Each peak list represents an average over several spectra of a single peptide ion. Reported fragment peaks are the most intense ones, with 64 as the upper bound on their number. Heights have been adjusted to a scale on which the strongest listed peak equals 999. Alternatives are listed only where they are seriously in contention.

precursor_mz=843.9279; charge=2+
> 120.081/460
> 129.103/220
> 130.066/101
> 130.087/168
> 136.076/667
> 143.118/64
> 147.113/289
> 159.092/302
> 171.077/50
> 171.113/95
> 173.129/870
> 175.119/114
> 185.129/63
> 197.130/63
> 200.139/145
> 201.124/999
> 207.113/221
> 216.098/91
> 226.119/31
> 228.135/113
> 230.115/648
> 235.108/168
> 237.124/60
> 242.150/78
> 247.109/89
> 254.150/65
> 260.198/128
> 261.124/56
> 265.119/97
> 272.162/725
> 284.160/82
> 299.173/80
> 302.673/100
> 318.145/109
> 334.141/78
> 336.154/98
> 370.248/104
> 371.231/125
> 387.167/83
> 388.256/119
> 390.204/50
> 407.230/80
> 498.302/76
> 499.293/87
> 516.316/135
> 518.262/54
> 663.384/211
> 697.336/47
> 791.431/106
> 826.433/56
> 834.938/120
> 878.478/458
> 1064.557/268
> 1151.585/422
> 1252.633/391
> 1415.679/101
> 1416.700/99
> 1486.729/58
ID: SLAYTSWSQFQQLK, probability 0.99
Order taken from the database: S1-L2, S8-Q9
Peaks accounted for: 120.081 [immonium F], 129.103 [y1-H2O], 130.087 [y1-NH3], 136.076 [immonium Y], 147.113 [y1], 159.092 [immonium W], 173.129 [a2], 185.129 [int. LA], 201.124 [b2], 207.113 [int. AY-CO], 216.098 [int. SQ], 235.108 [int. AY], 237.124 [int. YT-CO], 242.150 [int. QL], 247.109 [int. YT-H2O], 254.150 [b3-H2O], 260.198 [y2], 265.119 [int. YT], 272.162 [b3], 318.145 [int. AYT-H2O], 336.154 [int. AYT], 370.248 [y3-H2O], 371.231 [y3-NH3], 388.256 [y3], 498.302 [y4-H2O], 499.293 [y4-NH3], 516.316 [y4], 518.262 [b5-H2O], 663.384 [y5], 878.478 [y7], 1064.557 [y8], 1151.585 [y9], 1252.633 [y10], 1486.729 [y12]

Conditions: The sample was taken from Escherichia coli. The fragmentation method was HCD.